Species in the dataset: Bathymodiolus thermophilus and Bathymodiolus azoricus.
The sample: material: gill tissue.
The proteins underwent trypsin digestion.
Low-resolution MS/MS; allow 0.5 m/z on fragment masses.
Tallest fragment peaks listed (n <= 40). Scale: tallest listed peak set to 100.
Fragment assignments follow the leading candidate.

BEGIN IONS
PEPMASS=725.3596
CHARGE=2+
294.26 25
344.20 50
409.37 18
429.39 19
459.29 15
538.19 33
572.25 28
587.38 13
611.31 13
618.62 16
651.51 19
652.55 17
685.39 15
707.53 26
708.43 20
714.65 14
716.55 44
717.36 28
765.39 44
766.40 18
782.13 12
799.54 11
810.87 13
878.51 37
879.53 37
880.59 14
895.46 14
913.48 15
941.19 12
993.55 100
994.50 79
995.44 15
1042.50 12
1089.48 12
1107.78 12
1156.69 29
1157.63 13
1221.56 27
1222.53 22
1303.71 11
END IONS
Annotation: y2 = 294.26 | b3 = 344.20 | y3 = 409.37 | y4 = 538.19 | b5 = 572.25 | y10^2+ = 611.31 | y5 = 651.51 | b6 = 685.39 | p-H2O^2+ = 716.55 | y6 = 765.39 | y6 13C = 766.40 | b7 = 799.54 | y7 = 878.51 | b8-NH3 = 895.46 | y8 = 993.55 | y8 13C = 994.50 | b10 = 1156.69 | b10 13C = 1157.63 | y10 = 1221.56 | y10 13C = 1222.53 | b11 = 1303.71
Putative peptide: IDDIDLNLEDFK
Estimated confidence: firm, 99%
Monoisotopic mass: 1448.7035 Da
Explained intensity: 67%
Backbone bonds with an ion: 10 of 11
Order not shown by the fragments: I1-D2